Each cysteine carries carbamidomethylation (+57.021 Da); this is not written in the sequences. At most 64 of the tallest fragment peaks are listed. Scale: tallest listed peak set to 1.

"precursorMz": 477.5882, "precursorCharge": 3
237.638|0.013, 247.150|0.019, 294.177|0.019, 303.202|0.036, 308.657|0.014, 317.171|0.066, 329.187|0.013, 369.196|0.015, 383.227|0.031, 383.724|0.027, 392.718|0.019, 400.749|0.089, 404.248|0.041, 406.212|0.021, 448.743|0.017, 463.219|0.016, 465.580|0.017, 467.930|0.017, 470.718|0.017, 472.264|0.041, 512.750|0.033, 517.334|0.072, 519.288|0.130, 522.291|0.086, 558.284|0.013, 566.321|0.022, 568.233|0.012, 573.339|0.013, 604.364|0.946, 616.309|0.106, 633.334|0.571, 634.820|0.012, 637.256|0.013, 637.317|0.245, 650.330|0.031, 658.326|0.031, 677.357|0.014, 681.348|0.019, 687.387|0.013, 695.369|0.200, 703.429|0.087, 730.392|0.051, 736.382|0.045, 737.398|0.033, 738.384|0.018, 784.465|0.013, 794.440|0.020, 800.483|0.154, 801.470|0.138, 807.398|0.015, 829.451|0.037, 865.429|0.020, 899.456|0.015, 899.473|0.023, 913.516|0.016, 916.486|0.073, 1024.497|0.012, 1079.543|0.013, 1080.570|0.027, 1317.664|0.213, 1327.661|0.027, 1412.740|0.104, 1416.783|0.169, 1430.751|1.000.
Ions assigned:
| m/z | ion |
|---|---|
| 294.177 | y2 |
| 406.212 | y9 3+ |
| 512.750 | b8 2+ |
| 522.291 | y4 |
| 566.321 | b4 |
| 637.317 | y5 |
| 650.330 | y10-H2O 2+ |
| 677.357 | b5-H2O |
| 695.369 | b5 |
| 736.382 | y6 |
| 794.440 | b6 |
| 865.429 | y7 |
| 1024.497 | b8 |
| 1079.543 | y8 |
| 1317.664 | y10 |
| 1430.751 | parent |
Plausible peptides:
- LTHK[hydroxyisobutyryl]EVDDLFK (prob. 85%)
PTMs: hydroxyisobutyrylation on K4; Formula: C65H103N15O21; Monoisotopic mass: 1429.7453 Da; Backbone bonds with an ion: 9 of 10; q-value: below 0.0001; Protein's organism: Mus musculus; Neutral mass: 1429.743 Da

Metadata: In terms of species, the sample is from Mus musculus. Digestion protease: trypsin. MS instrument: timsTOF Pro. The peak lists were processed by MaxQuant, which moves fragments of known charge to their 1+ m/z.